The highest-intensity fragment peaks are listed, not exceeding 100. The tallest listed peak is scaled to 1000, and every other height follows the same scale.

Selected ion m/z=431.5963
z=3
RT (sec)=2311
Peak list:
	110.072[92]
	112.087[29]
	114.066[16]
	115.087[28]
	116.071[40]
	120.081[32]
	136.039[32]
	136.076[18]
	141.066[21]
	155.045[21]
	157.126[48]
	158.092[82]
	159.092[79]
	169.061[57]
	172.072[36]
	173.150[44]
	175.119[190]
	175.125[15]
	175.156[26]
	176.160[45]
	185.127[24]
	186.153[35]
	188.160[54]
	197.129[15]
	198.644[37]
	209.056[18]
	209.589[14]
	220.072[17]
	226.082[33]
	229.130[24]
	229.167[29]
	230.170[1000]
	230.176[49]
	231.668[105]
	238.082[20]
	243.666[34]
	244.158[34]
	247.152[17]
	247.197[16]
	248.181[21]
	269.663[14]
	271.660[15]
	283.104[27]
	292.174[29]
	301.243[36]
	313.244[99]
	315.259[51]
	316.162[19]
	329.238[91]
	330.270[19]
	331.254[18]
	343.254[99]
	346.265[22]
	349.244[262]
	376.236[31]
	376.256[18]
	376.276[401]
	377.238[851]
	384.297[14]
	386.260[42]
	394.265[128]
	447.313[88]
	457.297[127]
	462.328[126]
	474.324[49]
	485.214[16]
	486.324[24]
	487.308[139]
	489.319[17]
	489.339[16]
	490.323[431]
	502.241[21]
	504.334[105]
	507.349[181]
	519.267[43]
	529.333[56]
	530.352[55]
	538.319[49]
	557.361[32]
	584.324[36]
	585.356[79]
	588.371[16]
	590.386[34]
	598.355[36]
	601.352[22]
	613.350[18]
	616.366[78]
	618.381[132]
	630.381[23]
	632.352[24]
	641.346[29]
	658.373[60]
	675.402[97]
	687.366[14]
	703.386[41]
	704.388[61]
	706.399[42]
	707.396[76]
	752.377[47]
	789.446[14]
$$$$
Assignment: [TMT6plex]-FIQGNQK[TMT6plex]
Reliability: 99%
Formula: C53[13C]8H99N13[15N]2O15 | Calculated mass: 1291.7654 Da | Cleavages seen: 6 of 6 | From protein: Unconventional myosin-Ib (MYO1B, O43795) | Position in protein: 1110-1116 | Order not fixed by the main ion series: none
Peak annotations: 120.081 = imm(F) | 230.170 = tag ion | 244.158 = y2-NH3²⁺ | 349.244 = a1 | 376.276 = y1 | 377.238 = b1 | 462.328 = a2 | 486.324 = y2-H2O | 487.308 = y2-NH3 | 490.323 = b2 | 504.334 = y2 | 590.386 = a3 | 601.352 = b3-NH3 | 618.381 = b3 | 658.373 = b4-NH3 | 675.402 = b4 | 789.446 = b5

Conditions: Species: Homo sapiens. Recorded for this sample: run type: fraction series; material: cells; fraction: 7. Proteolysis was carried out with trypsin. Acquisition: HCD on Q Exactive HF.